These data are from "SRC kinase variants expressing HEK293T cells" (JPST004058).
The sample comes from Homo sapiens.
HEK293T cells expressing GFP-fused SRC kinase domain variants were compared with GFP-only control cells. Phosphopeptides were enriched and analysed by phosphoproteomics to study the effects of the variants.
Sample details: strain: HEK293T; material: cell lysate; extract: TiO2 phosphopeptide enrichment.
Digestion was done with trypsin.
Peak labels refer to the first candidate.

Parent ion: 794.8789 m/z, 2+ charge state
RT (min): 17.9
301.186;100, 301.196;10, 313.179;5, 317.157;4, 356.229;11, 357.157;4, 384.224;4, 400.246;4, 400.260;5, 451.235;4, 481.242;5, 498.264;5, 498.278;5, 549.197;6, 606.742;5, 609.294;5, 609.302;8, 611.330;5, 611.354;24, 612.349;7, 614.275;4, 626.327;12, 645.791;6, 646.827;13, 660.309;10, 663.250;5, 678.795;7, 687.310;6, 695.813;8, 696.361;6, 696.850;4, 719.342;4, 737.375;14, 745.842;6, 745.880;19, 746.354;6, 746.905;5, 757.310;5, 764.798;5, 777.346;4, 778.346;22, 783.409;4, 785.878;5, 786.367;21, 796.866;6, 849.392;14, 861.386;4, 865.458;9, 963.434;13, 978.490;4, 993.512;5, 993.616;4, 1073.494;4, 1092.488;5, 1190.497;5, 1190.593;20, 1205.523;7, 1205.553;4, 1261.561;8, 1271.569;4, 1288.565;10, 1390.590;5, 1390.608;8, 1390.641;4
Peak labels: 301.186 [y3], 400.260 [y4], 611.354 [y6], 778.346 [y7], 849.392 [y8], 963.434 [y9], 1205.523 [y11], 1390.608 [y13], 695.813 [y13²⁺], 384.224 [b4], 498.264 [b5], 626.327 [b6], 1288.565 [b12], 865.458 [y9-H3PO4], 993.512 [y10-H3PO4], 1073.494 [y10-H2O], 646.827 [y13-H3PO4²⁺], 696.361 [y14-H3PO4²⁺], 481.242 [b5-NH3], 609.302 [b6-NH3], 1190.593 [b12-H3PO4], 356.229 [a4], 745.880 [precursor-H3PO4²⁺], 785.878 [precursor-H2O²⁺], 786.367 [precursor-NH3²⁺]
Candidate: VVNANQNAS[+79.9663]PNVPGK (prob. 0.99)
Precursor mass error: +1.6 ppm
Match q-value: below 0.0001
From protein: MAX gene-associated protein (MGA, Q8IWI9)
Residues: 599-613
Species: Homo sapiens
Measured neutral mass: 1587.743 Da
Stretches of unproven order: N3-A4, P10-N11, P13-K15